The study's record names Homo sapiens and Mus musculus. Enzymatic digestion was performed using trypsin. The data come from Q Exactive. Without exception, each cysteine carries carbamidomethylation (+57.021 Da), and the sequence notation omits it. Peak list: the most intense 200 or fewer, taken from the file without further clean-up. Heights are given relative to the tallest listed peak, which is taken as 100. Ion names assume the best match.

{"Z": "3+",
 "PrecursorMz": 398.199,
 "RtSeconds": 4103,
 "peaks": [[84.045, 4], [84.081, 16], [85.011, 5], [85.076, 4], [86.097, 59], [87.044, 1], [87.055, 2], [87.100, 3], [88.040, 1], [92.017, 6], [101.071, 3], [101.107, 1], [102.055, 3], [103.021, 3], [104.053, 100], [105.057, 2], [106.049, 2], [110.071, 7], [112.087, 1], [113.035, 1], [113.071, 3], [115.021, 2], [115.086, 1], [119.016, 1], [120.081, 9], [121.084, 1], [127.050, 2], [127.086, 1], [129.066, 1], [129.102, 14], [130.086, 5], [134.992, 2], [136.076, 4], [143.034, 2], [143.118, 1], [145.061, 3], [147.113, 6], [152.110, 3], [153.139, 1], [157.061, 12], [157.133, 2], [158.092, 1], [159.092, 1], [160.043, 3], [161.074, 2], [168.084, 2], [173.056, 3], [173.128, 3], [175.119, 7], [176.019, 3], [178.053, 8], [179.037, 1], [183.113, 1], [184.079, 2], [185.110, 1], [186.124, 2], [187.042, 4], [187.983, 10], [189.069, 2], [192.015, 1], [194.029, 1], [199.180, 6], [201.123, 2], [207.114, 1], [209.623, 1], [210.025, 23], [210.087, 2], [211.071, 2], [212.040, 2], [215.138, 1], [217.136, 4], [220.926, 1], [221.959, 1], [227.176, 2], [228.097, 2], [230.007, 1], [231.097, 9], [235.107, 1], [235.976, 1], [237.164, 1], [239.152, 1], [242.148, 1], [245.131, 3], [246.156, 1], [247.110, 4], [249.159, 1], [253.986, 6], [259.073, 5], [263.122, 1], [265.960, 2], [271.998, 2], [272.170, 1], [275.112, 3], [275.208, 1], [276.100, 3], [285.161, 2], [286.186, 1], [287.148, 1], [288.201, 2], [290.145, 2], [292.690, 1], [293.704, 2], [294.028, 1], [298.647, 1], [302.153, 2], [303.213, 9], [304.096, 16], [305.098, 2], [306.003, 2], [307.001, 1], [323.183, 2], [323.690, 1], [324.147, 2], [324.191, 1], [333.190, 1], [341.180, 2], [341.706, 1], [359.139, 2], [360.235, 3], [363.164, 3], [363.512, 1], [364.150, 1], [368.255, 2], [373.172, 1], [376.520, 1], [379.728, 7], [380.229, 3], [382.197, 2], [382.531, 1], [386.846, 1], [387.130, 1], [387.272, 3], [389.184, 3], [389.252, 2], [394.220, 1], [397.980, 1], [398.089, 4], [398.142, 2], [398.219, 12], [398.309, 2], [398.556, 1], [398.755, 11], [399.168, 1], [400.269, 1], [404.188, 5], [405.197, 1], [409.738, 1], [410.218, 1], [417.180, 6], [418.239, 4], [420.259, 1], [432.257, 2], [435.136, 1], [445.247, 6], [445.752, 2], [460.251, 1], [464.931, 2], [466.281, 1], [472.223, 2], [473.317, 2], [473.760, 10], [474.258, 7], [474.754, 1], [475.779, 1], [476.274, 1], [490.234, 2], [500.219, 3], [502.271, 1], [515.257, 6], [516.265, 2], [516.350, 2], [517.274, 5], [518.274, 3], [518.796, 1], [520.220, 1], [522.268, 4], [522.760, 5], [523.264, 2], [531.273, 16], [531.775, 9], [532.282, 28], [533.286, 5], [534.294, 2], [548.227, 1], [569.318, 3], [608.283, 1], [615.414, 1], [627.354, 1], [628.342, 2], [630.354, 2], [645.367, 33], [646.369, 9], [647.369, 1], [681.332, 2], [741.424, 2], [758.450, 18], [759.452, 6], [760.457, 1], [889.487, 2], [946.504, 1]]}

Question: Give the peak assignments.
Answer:
ion	m/z
y1	147.11
y2	303.21
y2++	152.11
y3	418.24
y3++	209.62
y4	532.28
y5	645.37
y5++	323.18
y6	758.45
y6++	379.73
y7	889.49
y7++	445.25
y8	946.50
y8++	473.76
y9++	531.27
b3	304.10
b4	435.14
y1-H2O	129.10
y1-NH3	130.09
y2-NH3	286.19
y4-NH3	515.26
y5-H2O	627.35
y5-NH3	628.34
y6-NH3	741.42
y9-H2O++	522.27
y9-NH3++	522.76
a3	276.10
int. N[Deamidated]G-CO	145.06
int. GM-CO	161.07
int. N[Deamidated]G	173.06
int. GM	189.07
int. LL-CO	199.18
int. ML-CO	217.14
int. LL	227.18
int. ML	245.13
int. GML	302.15
int. N[Deamidated]GML	417.18
immonium K-NH3	84.08
immonium L/I	86.10
immonium N	87.06
immonium D	88.04
immonium K	101.11
immonium M	104.05
immonium R-NH3	112.09
immonium L/I iso1	87.10
immonium M iso1	105.06
b3 iso1	305.10
y6++ iso1	380.23
y7++ iso1	445.75
y8++ iso1	474.26
y4-NH3 iso1	516.27
y9-NH3++ iso1	523.26
y9++ iso1	531.78
y4 iso1	533.29
y4 iso2	534.29
y5 iso1	646.37
y5 iso2	647.37
y6 iso1	759.45
y6 iso2	760.46

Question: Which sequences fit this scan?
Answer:
#1 MN[Deamidated]GMLLNDRK | 99%

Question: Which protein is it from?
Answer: Polyadenylate-binding protein 1 (PABPC1, P11940, Homo sapiens), residues 158 to 167 (not unique: other genes encoding it, 7).

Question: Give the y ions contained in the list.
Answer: y1, y2, y3, y4, y5, y6, y7, y8 and y9.

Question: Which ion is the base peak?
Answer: The ion immonium M gives the peak at m/z 104.053; it corresponds to the immonium ion of methionine.

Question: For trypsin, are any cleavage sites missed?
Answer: 1, on the C-terminal side of R9.